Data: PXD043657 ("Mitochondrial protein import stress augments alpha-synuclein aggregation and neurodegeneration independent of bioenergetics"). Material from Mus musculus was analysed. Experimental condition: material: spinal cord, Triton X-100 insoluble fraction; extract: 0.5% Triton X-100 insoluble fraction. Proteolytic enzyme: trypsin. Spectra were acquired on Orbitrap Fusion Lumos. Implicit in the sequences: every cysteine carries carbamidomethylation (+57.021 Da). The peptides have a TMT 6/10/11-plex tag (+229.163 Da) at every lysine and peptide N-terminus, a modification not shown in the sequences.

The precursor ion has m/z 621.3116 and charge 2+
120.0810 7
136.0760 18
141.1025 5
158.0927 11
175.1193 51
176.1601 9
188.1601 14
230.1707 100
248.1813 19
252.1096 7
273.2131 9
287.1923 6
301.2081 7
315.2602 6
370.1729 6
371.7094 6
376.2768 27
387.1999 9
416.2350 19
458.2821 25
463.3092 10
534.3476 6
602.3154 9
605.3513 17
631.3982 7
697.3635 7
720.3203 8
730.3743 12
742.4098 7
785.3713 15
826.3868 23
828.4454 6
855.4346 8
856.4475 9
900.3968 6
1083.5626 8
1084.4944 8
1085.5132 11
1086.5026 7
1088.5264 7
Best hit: ADWQYSSR
Confidence in the match: 0.99
Close rivals: none
PTMs: only the fixed ones; Molecular formula: C52[13C]4H81N14[15N]O17; Error: +3.8 ppm; Explained intensity: 47%; Cleavages seen: 5 of 7; Protein: Alpha/beta hydrolase domain-containing protein 17B (Abhd17b, Q7M759)
Assignments: 136.0760: immonium Y, 158.0927: y1-NH3, 175.1193: y1, 230.1707: cleaved tag, 273.2131: a1, 301.2081: b1, 416.2350: b2, 602.3154: b3, 730.3743: b4, 826.3868: y6